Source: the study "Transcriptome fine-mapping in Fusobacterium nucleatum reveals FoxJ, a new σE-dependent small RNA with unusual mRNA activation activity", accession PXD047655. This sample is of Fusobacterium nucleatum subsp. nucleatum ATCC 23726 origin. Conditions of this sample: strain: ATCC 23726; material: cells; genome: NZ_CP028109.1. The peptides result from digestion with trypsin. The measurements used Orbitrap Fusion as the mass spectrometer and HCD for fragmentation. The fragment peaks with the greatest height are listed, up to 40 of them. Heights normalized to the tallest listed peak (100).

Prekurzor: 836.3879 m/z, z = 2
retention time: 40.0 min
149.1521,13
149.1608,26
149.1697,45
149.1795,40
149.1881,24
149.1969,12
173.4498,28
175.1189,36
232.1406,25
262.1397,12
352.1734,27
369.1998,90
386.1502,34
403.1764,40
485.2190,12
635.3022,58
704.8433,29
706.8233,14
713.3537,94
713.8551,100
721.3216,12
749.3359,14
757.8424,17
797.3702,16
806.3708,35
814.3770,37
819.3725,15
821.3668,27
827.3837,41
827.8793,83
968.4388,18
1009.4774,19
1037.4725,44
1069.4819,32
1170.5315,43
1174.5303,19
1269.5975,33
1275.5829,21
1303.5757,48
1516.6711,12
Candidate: MDRVTTFGEHEHGR
Match probability: 99%
Also possible: none
Modified residues: none
Chemical formula: C69H106N24O23S
Precursor error: +1.7 ppm
Explained intensity: 73%
Cleavages seen: 11 of 13
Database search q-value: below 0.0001
Observed mass: 1670.761 Da
Order not fixed by the main ion series: M1-D2, G8-E9
Identified fragments:
149.1521,13 [none]
149.1608,26 [none]
149.1697,45 [none]
149.1795,40 [none]
149.1881,24 [none]
149.1969,12 [none]
173.4498,28 [none]
175.1189,36 [y1]
232.1406,25 [y2]
262.1397,12 [none]
352.1734,27 [y3-NH3]
369.1998,90 [y3]
386.1502,34 [b3-NH3]
403.1764,40 [b3]
485.2190,12 [b4-NH3]
635.3022,58 [y5]
704.8433,29 [y12-NH3 2+]
706.8233,14 [none]
713.3537,94 [y12 2+]
713.8551,100 [y12 2+ M+1]
721.3216,12 [none]
749.3359,14 [b13 2+]
757.8424,17 [none]
797.3702,16 [none]
806.3708,35 [none]
814.3770,37 [none]
819.3725,15 [none]
821.3668,27 [y7]
827.3837,41 [prec-H2O 2+]
827.8793,83 [prec-NH3 2+]
968.4388,18 [y8]
1009.4774,19 [a9]
1037.4725,44 [b9]
1069.4819,32 [y9]
1170.5315,43 [y10]
1174.5303,19 [b10]
1269.5975,33 [y11]
1275.5829,21 [a11]
1303.5757,48 [b11]
1516.6711,12 [none]